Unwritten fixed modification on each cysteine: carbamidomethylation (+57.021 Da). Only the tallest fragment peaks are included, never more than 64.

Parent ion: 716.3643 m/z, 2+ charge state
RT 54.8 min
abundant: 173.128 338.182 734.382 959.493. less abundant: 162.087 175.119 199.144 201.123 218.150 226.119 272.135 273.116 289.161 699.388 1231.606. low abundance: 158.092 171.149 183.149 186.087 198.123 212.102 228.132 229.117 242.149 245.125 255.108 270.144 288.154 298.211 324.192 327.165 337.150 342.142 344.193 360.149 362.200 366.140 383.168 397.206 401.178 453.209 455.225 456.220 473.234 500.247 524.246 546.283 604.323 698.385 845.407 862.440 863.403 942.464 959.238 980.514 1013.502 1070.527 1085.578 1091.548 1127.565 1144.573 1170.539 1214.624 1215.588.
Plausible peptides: {"SLSGQPQPLADYR": "secure, 99%"}
Error: -0.9 ppm | Share of listed intensity explained: 63% | Taxon: Cupriavidus metallidurans | Specificity: one end was not made by the enzyme | Residues the ladder does not order: S1-L2, G4-Q5, P8-L9
Interpreted peaks: y1 (175.119), y2 (338.182), y3 (453.209), y4 (524.246), y6 (734.382), y7 (862.440), y8 (959.493), y10 (1144.573), y11 (1231.606), b2 (201.123), b3 (288.154), b5 (473.234), y1-NH3 (158.092), y7-NH3 (845.407), y8-NH3 (942.464), y9-NH3 (1070.527), b3-H2O (270.144), b4-H2O (327.165), b5-H2O (455.225), a2 (173.128), GQ internal (186.087), QP-CO internal (198.123), QP internal (226.119), PLAD internal (397.206)

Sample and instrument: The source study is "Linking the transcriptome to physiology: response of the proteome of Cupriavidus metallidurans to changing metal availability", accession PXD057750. In terms of species, the sample is from Cupriavidus metallidurans CH34. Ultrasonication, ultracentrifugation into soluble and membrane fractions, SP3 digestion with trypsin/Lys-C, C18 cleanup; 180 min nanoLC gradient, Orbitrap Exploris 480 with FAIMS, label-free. enzyme=trypsin. Acquired on Orbitrap Exploris 480 with HCD.